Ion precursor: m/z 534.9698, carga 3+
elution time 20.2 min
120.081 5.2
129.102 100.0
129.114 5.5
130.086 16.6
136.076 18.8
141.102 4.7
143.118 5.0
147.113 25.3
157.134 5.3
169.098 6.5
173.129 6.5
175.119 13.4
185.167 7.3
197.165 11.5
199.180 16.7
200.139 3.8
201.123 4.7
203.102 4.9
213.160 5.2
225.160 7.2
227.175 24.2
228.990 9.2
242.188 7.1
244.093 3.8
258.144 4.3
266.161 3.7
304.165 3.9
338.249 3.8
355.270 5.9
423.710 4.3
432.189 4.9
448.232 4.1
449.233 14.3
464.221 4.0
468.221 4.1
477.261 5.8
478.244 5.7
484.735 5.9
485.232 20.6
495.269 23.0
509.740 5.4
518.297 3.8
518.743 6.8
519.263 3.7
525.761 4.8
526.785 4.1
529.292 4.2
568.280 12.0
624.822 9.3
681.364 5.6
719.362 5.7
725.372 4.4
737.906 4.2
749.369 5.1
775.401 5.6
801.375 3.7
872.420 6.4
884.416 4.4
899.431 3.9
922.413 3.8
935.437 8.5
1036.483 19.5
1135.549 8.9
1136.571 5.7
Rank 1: KLILVTSESHPNHK
Certainty: 99%
Other candidates: -
Molecular formula: C71H119N21O21
Calculated mass: 1601.8889 Da
Mass error: -0.9 ppm
Bonds covered: 9 of 13
Precursor neutral mass: 1601.888 Da
Residues the ladder does not order: S7-E8, S9-H10, P11-H13
Annotated peaks:
m/z 147.113: y1
m/z 495.269: y4
m/z 719.362: y6
m/z 935.437: y8
m/z 468.221: y8^2
m/z 1036.483: y9
m/z 518.743: y9^2
m/z 1135.549: y10
m/z 568.280: y10^2
m/z 624.822: y11^2
m/z 681.364: y12^2
m/z 737.906: y13^2
m/z 242.188: b2
m/z 355.270: b3
m/z 129.102: y1-H2O
m/z 130.086: y1-NH3
m/z 266.161: y2-H2O
m/z 477.261: y4-H2O
m/z 478.244: y4-NH3
m/z 509.740: y9-H2O^2
m/z 225.160: b2-NH3
m/z 338.249: b3-NH3
m/z 529.292: precursor-NH3^3

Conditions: Conditions of this sample: organism: Metallosphaera javensis and Candidatus Micrarchaeota ARM-1; material: whole cells; treatment: co-culture with symbiont ARM-1. The proteins were cleaved with trypsin. Acquired on Orbitrap Exploris 480 with HCD.